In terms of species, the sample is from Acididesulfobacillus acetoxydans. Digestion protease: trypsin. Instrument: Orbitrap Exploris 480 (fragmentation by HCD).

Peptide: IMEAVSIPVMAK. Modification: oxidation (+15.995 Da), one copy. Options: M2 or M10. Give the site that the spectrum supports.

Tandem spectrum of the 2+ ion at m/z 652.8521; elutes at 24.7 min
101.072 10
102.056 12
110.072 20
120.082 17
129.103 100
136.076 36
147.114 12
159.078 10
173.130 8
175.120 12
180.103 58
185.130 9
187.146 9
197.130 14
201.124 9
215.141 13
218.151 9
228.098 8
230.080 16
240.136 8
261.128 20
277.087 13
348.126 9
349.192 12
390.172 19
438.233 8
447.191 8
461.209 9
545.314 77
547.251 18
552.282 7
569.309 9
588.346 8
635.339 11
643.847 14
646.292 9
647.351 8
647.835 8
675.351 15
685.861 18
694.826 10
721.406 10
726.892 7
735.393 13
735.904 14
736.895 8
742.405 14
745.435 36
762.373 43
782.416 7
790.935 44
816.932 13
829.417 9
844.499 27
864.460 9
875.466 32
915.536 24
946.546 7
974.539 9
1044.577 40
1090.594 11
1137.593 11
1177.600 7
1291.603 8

Supporting ion data: y5 at 545.314, y7 at 745.435 and y10 at 1044.577. Fit: M2, not M10. The modification resides on M2; written in full, IM(ox)EAVSIPVMAK.

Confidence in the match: confident
Interpreted peaks:
129.103	y1-H2O
545.314	y5
1044.577	y10
745.435	y7
844.499	y8
915.536	y9
261.128	b2
390.172	b3
643.847	p-H2O²⁺
197.130	b2-CH4SO
102.056	imm E
349.192	y3
147.114	y1
218.151	y2
348.126	int. M(ox)EA
461.209	b4
201.124	y2-NH3
447.191	int. M(ox)EAV